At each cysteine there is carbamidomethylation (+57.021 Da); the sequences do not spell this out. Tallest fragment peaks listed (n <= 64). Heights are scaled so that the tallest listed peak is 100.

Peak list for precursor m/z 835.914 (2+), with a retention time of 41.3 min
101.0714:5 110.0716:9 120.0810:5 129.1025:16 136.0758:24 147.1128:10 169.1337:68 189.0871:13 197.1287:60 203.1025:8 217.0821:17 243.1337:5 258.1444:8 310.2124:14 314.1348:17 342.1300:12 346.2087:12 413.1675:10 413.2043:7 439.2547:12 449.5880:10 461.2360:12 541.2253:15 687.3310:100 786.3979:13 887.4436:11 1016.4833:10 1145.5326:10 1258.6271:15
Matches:
1. SEPVLEETVPEDAQK | firm, 99%
Formula: C71H115N17O29 | Matched intensity: 89% | Cleavages seen: 11 of 14 | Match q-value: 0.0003 | Taxon: Equus caballus | Stretches of unproven order: S1-E2, P10-E11, A13-Q14
Peaks accounted for: 101.0714 imm(Q); 129.1025 y1-H2O; 147.1128 y1; 169.1337 int(PV-CO); 189.0871 a2; 197.1287 int(PV); 217.0821 b2; 243.1337 int(LE); 258.1444 y2-NH3; 310.2124 int(PVL); 314.1348 b3; 342.1300 int(PED); 346.2087 y3; 413.1675 int(PEDA); 413.2043 b4; 439.2547 int(EPVL); 461.2360 y4; 541.2253 int(PEDAQ); 687.3310 y6; 786.3979 y7; 887.4436 y8; 1016.4833 y9; 1145.5326 y10; 1258.6271 y11

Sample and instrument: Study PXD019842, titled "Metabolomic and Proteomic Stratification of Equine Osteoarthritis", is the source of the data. The material is from Equus caballus. Proteins were subjected to digestion with trypsin. The measurements were made on Q Exactive.